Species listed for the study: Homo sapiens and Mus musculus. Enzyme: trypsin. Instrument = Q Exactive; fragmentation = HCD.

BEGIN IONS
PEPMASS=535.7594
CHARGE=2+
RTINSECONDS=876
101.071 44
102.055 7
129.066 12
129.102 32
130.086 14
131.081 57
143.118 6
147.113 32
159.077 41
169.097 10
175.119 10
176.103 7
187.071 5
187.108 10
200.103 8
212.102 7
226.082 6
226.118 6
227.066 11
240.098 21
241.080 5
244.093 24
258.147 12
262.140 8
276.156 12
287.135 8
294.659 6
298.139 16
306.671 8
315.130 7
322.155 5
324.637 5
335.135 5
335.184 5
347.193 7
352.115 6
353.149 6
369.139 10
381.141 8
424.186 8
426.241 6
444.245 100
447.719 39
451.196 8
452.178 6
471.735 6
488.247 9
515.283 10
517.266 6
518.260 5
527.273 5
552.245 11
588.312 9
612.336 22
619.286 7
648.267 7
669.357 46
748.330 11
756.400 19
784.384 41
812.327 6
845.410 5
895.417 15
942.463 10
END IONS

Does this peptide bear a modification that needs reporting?
No, nothing to report.

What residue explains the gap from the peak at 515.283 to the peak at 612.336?
They sit 97.053 apart, and that matches proline (P) (residue mass 97.053).

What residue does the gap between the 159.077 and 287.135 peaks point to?
Taking the difference yields 128.058, in agreement with glutamine (Q), residue mass 128.059.

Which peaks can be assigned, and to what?
* 147.113 = y1
* 276.156 = y2
* 347.193 = y3
* 444.245 = y4
* 515.283 = y5
* 258.147 = y5²⁺
* 612.336 = y6
* 306.671 = y6²⁺
* 669.357 = y7
* 335.184 = y7²⁺
* 784.384 = y8
* 159.077 = b2
* 287.135 = b3
* 129.102 = y1-H2O
* 130.086 = y1-NH3
* 895.417 = y9-NH3
* 447.719 = y9-H2O²⁺
* 131.081 = a2
* 169.097 = PA internal
* 200.103 = AQ internal
* 226.118 = GPA internal
* 244.093 = QD internal
* 298.139 = PAE internal
* 315.130 = AQD internal
* 101.071 = imm(Q)
* 102.055 = imm(E)

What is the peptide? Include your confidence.
SAQDGPAPAEK (prob. 0.99)

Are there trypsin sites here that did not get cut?
No.

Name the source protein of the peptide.
Zinc phosphodiesterase ELAC protein 2 (ELAC2, Q9BQ52, Homo sapiens), residues 466 to 476.